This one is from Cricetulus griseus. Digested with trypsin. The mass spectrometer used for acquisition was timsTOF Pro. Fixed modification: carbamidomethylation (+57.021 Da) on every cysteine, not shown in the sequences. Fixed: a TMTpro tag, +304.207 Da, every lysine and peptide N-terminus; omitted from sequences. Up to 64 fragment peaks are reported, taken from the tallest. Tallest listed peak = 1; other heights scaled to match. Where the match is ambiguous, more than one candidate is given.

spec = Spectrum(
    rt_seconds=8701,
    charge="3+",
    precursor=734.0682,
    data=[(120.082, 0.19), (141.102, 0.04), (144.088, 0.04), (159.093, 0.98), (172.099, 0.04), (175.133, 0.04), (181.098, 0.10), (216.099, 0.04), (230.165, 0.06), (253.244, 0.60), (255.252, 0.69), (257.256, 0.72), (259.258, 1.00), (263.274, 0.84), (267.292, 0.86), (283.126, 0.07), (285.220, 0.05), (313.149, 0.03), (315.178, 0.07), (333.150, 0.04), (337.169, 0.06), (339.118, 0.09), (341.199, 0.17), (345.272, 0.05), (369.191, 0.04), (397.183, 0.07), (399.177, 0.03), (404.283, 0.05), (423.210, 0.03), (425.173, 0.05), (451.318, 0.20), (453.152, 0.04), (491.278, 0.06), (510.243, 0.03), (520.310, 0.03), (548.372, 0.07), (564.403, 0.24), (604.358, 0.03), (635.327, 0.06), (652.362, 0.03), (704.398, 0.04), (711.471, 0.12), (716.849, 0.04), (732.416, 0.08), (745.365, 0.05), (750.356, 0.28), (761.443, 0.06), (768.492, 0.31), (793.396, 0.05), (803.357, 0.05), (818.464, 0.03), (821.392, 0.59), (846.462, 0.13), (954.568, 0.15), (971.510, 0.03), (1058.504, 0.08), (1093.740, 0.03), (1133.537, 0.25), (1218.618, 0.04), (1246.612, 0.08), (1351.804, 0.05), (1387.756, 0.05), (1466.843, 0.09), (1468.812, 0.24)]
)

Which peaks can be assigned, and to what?
y1 at 451.318, y2 at 564.403, y3 at 711.471, y4 at 768.492, y5 at 954.568, b3 at 635.327, b4 at 750.356, b5 at 821.392, b9 at 1133.537, b10 at 1246.612, b8-H2O at 1058.504, a5 at 793.396, a10 at 1218.618, int. TGG at 216.099, int. PTGG at 313.149, imm. F at 120.082, imm. W at 159.093

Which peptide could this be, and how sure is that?
SQDDAPTGGIWGFIK
Match probability: 0.99
Next best: nothing close

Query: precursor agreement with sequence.
Using the theoretical m/z of 734.0680, one obtains an error of +0.3 ppm.

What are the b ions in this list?
b3, b4, b5, b9 and b10.

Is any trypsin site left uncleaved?
The peptide contains none.

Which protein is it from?
Protein PRRC1 (Prrc1, A0A3L7I6J0), residues 206 to 220; it is shared, with other genes numbering 1.